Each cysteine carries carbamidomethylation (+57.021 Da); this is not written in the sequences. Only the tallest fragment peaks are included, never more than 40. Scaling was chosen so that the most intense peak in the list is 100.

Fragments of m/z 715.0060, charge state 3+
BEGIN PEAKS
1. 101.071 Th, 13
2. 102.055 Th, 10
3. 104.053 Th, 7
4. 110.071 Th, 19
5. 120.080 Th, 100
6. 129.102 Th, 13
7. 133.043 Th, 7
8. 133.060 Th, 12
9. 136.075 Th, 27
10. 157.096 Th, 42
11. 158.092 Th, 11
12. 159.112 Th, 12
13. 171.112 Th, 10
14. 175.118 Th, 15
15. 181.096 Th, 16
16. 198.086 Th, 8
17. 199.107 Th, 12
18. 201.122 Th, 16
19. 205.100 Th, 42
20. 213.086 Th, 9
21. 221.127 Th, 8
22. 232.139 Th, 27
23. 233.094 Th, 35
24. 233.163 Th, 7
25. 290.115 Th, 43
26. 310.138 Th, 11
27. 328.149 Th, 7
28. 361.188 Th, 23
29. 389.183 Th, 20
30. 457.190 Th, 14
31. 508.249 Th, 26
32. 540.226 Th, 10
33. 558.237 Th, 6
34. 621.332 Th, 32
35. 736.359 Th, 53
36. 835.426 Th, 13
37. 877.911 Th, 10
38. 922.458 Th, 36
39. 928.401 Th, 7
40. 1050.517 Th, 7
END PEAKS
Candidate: TMGVPTEETFQSVDLFEGR
ID confidence: 99%
Modifications: none
Molecular formula: C93H143N23O33S
Monoisotopic mass: 2141.9939 Da
Share of listed intensity explained: 83%
Bonds covered: 12 of 18
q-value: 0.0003
Protein's organism: Brugia malayi
Measured neutral mass: 2141.996 Da
Order taken from the database: T1-M2, P5-F10
Fragment annotation:
m/z 175.118: y1
m/z 232.139: y2
m/z 181.096: y3^2
m/z 508.249: y4
m/z 621.332: y5
m/z 736.359: y6
m/z 835.426: y7
m/z 922.458: y8
m/z 1050.517: y9
m/z 877.911: y15^2
m/z 233.094: b2
m/z 290.115: b3
m/z 389.183: b4
m/z 158.092: y1-NH3
m/z 928.401: b9-H2O
m/z 205.100: a2
m/z 361.188: a4
m/z 129.102: int GV-CO
m/z 157.096: int GV
m/z 171.112: int PT-CO
m/z 199.107: int PT
m/z 310.138: int PTE-H2O
m/z 328.149: int PTE
m/z 457.190: int PTEE
m/z 558.237: int PTEET
m/z 101.071: immonium Q
m/z 102.055: immonium E
m/z 104.053: immonium M
m/z 120.080: immonium F

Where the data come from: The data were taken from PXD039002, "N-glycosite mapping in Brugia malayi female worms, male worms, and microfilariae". Sample source (organism): Brugia malayi. Sample details: material: microfilariae; time: microfilariae; treatment: PNGase F deglycosylation in 18O water; extract: total tryptic peptides (no enrichment). Digestion enzyme: trypsin. How were the spectra acquired? On Q Exactive, using HCD.